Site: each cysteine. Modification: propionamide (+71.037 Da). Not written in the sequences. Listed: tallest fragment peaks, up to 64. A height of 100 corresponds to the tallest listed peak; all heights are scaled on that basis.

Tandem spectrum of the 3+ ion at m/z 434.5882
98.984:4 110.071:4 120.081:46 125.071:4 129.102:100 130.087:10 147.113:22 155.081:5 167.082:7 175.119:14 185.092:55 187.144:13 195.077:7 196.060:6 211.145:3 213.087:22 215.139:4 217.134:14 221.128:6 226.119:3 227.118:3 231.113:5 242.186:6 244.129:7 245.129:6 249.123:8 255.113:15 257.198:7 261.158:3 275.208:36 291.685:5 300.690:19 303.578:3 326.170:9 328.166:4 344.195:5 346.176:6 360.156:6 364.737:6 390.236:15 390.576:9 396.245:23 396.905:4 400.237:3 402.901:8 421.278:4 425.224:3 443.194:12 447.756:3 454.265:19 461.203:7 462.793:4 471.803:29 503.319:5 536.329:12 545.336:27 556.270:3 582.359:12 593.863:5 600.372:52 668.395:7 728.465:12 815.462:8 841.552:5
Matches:
- DPFTIKPLDKK (confidence 0.99)
Monoisotopic mass: 1300.7391 Da
Precursor error: +2.8 ppm
Explained intensity: 85%
Species: Bos taurus
Peptide ends: one end was not made by the enzyme
Interpreted peaks:
98.984 4 ?
110.071 4 ?
120.081 46 F immonium
125.071 4 ?
129.102 100 y1-H2O
130.087 10 y1-NH3
147.113 22 y1
155.081 5 ?
167.082 7 ?
175.119 14 ?
185.092 55 a2
187.144 13 TI-CO internal
195.077 7 b2-H2O
196.060 6 ?
211.145 3 PL internal
213.087 22 b2
215.139 4 TI internal
217.134 14 PF-CO internal
221.128 6 FT-CO internal
226.119 3 ?
227.118 3 ?
231.113 5 FT-H2O internal
242.186 6 IK internal
244.129 7 DK internal
245.129 6 PF internal
249.123 8 FT internal
255.113 15 ?
257.198 7 y2-H2O
261.158 3 ?
275.208 36 y2
291.685 5 y5-H2O²⁺
300.690 19 y5²⁺
303.578 3 ?
326.170 9 PLD internal
328.166 4 PFT-H2O internal
344.195 5 ?
346.176 6 PFT internal
360.156 6 b3
364.737 6 y6²⁺
390.236 15 y3
390.576 9 ?
396.245 23 y10³⁺
396.905 4 ?
400.237 3 ?
402.901 8 ?
421.278 4 y7²⁺
425.224 3 ?
443.194 12 b4-H2O
447.756 3 b8-H2O²⁺
454.265 19 KPLD internal
461.203 7 b4
462.793 4 y8-H2O²⁺
471.803 29 y8²⁺
503.319 5 y4
536.329 12 y9-H2O²⁺
545.336 27 y9²⁺
556.270 3 ?
582.359 12 y5-H2O
593.863 5 y10²⁺
600.372 52 y5
668.395 7 ?
728.465 12 y6
815.462 8 ?
841.552 5 y7

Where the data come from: The sample was prepared from Bos taurus. Sample conditions: strain: German Holstein; material: kidney cortex and medulla; medium: total mixed ration, 15% crude protein. Protein cleavage by trypsin. MS used: Q Exactive HF.